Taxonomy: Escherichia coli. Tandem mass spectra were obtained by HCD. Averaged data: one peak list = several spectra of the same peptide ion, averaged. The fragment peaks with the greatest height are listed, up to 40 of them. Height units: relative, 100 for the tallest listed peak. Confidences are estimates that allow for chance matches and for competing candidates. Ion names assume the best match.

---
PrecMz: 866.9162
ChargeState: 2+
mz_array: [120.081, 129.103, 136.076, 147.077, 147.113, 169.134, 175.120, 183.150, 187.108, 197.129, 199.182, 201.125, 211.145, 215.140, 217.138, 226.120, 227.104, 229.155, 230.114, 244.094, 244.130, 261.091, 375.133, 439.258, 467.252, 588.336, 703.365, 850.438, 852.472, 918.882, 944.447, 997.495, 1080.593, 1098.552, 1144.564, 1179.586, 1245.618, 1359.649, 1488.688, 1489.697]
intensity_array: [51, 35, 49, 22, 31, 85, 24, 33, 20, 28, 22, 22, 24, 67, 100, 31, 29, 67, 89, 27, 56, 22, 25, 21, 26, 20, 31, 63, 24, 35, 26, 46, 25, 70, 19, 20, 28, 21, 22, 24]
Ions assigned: 147.113 y1 +K; 588.336 y5; 703.365 y6 +D; 850.438 y7 +F; 997.495 y8 +F; 1098.552 y9 +T; 1245.618 y10 +F; 1359.649 y11 +N; 1488.688 y12 +E; 129.103 y1-H2O; 201.125 y2-NH3; 217.138 a2; 375.133 internal MEN; 120.081 F immonium; 1489.697 y12 isotope
Plausible peptides:
1) IMENFTFFDEQIAK (99%)
Formula: C80H117N17O24S
Order taken from the database: I1-M2, E10-A13